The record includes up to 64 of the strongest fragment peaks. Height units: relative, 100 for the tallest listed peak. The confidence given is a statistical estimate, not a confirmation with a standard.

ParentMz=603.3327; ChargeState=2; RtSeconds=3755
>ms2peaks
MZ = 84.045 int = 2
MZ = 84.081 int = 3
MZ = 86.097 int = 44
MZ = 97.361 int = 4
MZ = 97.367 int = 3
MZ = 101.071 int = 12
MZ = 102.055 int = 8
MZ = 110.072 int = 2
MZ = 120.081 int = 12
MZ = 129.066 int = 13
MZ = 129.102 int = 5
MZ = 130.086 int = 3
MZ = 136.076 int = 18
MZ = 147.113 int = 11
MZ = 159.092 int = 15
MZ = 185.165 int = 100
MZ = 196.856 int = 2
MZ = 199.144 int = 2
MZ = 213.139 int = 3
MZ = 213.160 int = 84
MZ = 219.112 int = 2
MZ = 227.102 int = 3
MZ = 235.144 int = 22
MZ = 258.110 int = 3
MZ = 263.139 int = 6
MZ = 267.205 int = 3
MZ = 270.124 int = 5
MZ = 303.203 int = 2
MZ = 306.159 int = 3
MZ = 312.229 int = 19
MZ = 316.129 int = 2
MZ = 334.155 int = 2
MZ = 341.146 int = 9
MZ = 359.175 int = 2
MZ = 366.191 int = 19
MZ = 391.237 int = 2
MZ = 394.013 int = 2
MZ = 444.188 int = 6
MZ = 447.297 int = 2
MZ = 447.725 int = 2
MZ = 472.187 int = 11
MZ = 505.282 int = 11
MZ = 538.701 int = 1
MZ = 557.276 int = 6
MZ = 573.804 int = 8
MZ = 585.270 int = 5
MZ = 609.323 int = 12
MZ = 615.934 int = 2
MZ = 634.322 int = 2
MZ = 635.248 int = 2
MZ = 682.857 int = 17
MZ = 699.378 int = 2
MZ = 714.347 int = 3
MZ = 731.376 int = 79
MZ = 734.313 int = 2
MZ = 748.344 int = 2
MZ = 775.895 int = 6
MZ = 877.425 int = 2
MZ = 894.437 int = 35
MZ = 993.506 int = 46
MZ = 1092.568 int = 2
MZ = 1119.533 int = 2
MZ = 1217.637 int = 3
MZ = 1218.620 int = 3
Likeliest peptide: LVVYPENMLK
Est. probability: 0.99
PTMs: none; Monoisotopic mass: 1204.6526 Da; Precursor mass error: -1.4 ppm; Intensity explained: 77%; Bond coverage: 8 of 9; Protein match: Adenylosuccinate lyase (Pden_4463, A1BAI3); Precursor neutral mass: 1204.651 Da; Residues the ladder does not order: M8-L9
Explained peaks: 84.045 imm(E-H2O), 84.081 imm(K-NH3), 86.097 imm(L/I), 102.055 imm(E), 129.102 y1-H2O+, 130.086 y1-NH3+, 136.076 imm(Y), 147.113 y1+, 185.165 a2+, 199.144 internal VV, 213.160 b2+, 227.102 internal PE, 235.144 internal VY-CO, 263.139 internal VY, 312.229 b3+, 341.146 internal PEN, 359.175 internal NML, 366.191 y6++, 391.237 y3+, 447.725 y7++, 472.187 internal PENM, 505.282 y4+, 585.270 internal PENML, 634.322 y5+, 714.347 y6-NH3+, 731.376 y6+, 894.437 y7+, 993.506 y8+, 1092.568 y9+
Probably co-isolated: GAEWFASFGRPNNAGVK, 3+, precursor 603.30. Ions: 129.066 b2+, 258.110 b3+, 303.203 y3+, 444.188 b4+, 699.378 y7+, 1217.637 y12+

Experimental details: Sample source (organism): Paracoccus denitrificans SD1. Cell pellets lysed in detergent with heat and sonication, reduced (TCEP), alkylated (iodoacetamide), SP3 cleanup and tryptic digest, C18 desalting; nanoLC C18 reversed-phase, Orbitrap, data-independent acquisition. Cleavage enzyme: trypsin. MS2 spectra: HCD, acquired on Orbitrap Exploris 480.